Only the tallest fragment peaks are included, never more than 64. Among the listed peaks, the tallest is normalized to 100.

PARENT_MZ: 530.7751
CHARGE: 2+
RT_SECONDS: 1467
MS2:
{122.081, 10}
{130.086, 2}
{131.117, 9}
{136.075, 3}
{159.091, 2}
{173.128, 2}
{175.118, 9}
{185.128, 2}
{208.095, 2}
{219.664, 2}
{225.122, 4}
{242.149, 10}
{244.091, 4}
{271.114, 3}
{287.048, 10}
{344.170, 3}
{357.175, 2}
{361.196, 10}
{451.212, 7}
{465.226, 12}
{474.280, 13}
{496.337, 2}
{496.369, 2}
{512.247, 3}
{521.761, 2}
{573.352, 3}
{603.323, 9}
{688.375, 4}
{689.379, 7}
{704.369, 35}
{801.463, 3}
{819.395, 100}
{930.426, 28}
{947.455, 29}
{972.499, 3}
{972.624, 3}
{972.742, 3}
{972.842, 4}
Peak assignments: 175.12 y1 | 361.20 y2 | 474.28 y3 | 603.32 y4 | 704.37 y5 | 819.40 y6 | 947.46 y7 | 242.15 b2 | 357.18 b3 | 344.17 y2-17 | 930.43 y7-17 | 465.23 y7-18^2 | 225.12 b2-17 | 244.09 internal QD | 159.09 W immonium
ID: IQDTELWR, 99%
Molecular formula: C47H73N13O15 | Calculated mass: 1059.5349 Da | Mass error: +0.7 ppm | Intensity explained: 75% | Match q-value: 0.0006 | Protein's organism: Spironucleus salmonicida | Neutral mass: 1059.536 Da

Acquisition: This one is from Spironucleus salmonicida. Recorded for this sample: extract: native anti-HA co-immunoprecipitation eluate. Digestion of the proteins employed trypsin. Analysis was carried out on Orbitrap Fusion Lumos.